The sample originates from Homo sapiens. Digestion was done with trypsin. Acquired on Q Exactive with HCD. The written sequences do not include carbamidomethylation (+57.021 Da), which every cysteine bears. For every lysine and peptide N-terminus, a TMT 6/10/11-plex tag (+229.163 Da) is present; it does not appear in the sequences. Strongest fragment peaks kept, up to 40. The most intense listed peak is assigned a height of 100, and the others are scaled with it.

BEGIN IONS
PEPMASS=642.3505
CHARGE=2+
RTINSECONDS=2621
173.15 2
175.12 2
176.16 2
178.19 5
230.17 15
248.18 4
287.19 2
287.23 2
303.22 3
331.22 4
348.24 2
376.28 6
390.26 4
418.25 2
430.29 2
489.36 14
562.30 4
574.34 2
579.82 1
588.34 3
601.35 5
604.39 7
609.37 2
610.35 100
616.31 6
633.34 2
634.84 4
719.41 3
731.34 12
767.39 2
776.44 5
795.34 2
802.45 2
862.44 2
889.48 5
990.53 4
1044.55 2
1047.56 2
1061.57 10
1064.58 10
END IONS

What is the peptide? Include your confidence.
TSM(+15.99)DDLK
Estimated confidence: 99%

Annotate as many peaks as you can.
y1 +K at 376.28, y2 +L at 489.36, y3 +D at 604.39, y4 +D at 719.41, b1 +T at 331.22, b2 +S at 418.25, b5 +M(+15.99)DD at 795.34, y5-CH4SO at 802.45, y6-CH4SO at 889.48, b4-CH4SO at 616.31, b5-CH4SO at 731.34, a1 at 303.22, a2 at 390.26, parent-CH4SO 2+ at 610.35, parent-H2O 2+ at 633.34, intact tag at 230.17

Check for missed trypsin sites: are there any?
No missed sites.